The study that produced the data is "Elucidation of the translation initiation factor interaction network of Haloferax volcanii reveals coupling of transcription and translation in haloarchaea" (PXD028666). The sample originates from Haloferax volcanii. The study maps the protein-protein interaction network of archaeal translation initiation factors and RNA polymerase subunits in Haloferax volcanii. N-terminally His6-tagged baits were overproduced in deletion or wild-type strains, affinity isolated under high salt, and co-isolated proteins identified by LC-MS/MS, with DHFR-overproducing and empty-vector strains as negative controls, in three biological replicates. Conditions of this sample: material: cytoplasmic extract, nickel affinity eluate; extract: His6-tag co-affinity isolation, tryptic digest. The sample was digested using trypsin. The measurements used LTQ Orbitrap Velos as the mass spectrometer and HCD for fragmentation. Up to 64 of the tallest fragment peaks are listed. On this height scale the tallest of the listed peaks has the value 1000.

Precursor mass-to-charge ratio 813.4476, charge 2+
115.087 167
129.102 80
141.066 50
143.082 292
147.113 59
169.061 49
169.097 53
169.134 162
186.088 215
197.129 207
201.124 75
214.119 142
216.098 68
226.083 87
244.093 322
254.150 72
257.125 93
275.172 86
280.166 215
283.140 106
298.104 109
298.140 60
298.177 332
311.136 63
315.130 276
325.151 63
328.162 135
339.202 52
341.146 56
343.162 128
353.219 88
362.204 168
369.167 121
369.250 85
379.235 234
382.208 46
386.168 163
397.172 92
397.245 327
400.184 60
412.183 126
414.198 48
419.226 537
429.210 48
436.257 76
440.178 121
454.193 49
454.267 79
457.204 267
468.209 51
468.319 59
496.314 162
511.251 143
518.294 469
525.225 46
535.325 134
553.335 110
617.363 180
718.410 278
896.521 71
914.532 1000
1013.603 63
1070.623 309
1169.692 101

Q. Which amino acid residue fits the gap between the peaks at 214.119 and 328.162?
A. gap=114.043; residue=asparagine (N); residue mass=114.043

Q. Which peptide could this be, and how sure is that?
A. AAANEVGVPVTVVGSGAK [very high]

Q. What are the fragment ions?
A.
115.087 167 a(2)
129.102 80 y(1)-H2O
141.066 50 ?
143.082 292 b(2)
147.113 59 y(1)
169.061 49 ?
169.097 53 ?
169.134 162 int. VP-CO
186.088 215 int. AN
197.129 207 int. VP
201.124 75 y(2)-NH3
214.119 142 b(3)
216.098 68 int. SGA
226.083 87 int. NE-H2O
244.093 322 int. NE
254.150 72 int. GVP
257.125 93 int. AAN
275.172 86 y(3)
280.166 215 int. PVT-H2O
283.140 106 ?
298.104 109 ?
298.140 60 ?
298.177 332 int. PVT
311.136 63 b(4)-NH3
315.130 276 int. ANE
325.151 63 int. NEV-H2O
328.162 135 b(4)
339.202 52 ?
341.146 56 ?
343.162 128 int. NEV
353.219 88 int. VGVP
362.204 168 y(4)
369.167 121 ?
369.250 85 ?
379.235 234 ?
382.208 46 ?
386.168 163 int. AANE
397.172 92 ?
397.245 327 int. VPVT
400.184 60 int. NEVG
412.183 126 ?
414.198 48 int. ANEV
419.226 537 y(5)
429.210 48 a(5)
436.257 76 ?
440.178 121 b(5)-NH3
454.193 49 ?
454.267 79 ?
457.204 267 b(5)
468.209 51 ?
468.319 59 ?
496.314 162 int. PVTVV
511.251 143 ?
518.294 469 y(6)
525.225 46 ?
535.325 134 ?
553.335 110 int. PVTVVG
617.363 180 y(7)
718.410 278 y(8)
896.521 71 y(10)-H2O
914.532 1000 y(10)
1013.603 63 y(11)
1070.623 309 y(12)
1169.692 101 y(13)

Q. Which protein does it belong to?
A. Translation initiation factor eIF-2B (FQA18_04565, A0A6C0UW22), residues 212 to 229; it is shared, with other genes numbering 1.

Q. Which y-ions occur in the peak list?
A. y1, y3, y4, y5, y6, y7, y8, y10, y11, y12 and y13.